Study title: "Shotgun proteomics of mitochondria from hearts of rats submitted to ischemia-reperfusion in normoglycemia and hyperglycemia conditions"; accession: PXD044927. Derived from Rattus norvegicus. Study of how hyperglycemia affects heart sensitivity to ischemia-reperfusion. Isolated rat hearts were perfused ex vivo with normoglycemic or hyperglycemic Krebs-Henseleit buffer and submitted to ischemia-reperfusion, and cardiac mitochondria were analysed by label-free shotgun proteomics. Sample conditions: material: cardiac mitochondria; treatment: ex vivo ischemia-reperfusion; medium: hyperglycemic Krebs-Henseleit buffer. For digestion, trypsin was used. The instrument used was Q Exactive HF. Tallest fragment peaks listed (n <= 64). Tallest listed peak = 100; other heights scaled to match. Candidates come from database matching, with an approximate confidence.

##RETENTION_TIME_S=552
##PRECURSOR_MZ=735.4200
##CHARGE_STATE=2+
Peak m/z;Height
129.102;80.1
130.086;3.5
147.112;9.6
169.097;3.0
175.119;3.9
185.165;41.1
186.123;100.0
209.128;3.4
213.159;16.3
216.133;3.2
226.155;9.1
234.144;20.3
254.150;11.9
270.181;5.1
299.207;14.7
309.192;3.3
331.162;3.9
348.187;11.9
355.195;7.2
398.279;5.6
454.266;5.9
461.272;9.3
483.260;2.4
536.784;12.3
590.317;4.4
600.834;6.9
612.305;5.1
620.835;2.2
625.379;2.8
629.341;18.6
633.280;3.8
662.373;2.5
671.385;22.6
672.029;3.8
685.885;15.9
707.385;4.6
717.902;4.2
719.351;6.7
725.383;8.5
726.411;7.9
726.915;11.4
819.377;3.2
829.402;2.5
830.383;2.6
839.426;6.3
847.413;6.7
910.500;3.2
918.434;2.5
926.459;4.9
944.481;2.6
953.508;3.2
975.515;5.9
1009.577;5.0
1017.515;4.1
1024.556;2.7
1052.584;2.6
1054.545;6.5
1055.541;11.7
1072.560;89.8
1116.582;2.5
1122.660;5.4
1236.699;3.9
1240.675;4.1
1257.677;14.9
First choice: VLGKPKQEELNSK (secure, 99%)
Calculated monoisotopic mass: 1468.8249 Da
Bond coverage: 12 of 12
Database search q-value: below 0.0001
Organism: Rattus norvegicus
Fragment annotation: 186.123 is GK internal; 1072.560 is y9; 129.102 is y1-H2O; 185.165 is a2; 234.144 is y2; 629.341 is y11++; 213.159 is b2; 685.885 is y12++; 1257.677 is y11; 299.207 is LGK internal; 536.784 is y9++; 348.187 is y3; 1055.541 is y9-NH3; 726.915 is p-H2O++ 13C; 147.112 is y1; 461.272 is y4; 226.155 is KP internal; 725.383 is PKQEEL internal; 726.411 is p-H2O++; 600.834 is y10++; 719.351 is y6; 847.413 is y7; 1054.545 is y9-H2O; 975.515 is y8; 398.279 is b4; 1122.660 is b10; 270.181 is b3; 590.317 is y5; 1236.699 is b11; 331.162 is y3-NH3; 130.086 is y1-NH3; 216.133 is y2-H2O; 830.383 is y7-NH3; 662.373 is b12++; 829.402 is y7-H2O; 620.835 is y11-NH3++